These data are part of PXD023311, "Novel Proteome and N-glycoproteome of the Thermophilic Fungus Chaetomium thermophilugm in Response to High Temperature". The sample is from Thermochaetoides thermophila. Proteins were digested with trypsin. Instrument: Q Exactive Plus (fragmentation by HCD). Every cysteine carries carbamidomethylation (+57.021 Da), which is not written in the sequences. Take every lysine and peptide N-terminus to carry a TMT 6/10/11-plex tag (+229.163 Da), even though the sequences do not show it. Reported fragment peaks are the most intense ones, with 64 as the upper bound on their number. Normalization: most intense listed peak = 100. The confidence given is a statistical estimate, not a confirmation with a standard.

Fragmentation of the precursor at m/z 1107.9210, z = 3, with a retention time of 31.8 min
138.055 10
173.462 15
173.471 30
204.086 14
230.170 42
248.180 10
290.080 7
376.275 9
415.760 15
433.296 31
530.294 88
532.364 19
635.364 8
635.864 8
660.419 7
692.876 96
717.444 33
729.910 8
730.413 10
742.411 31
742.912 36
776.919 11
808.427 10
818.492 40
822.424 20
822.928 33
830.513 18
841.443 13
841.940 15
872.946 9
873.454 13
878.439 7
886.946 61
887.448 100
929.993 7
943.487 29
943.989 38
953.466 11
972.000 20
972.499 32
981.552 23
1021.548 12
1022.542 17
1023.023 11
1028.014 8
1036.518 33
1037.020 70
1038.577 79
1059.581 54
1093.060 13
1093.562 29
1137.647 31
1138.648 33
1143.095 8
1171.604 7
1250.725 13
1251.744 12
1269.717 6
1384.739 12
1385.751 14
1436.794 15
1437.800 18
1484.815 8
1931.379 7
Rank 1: unidentified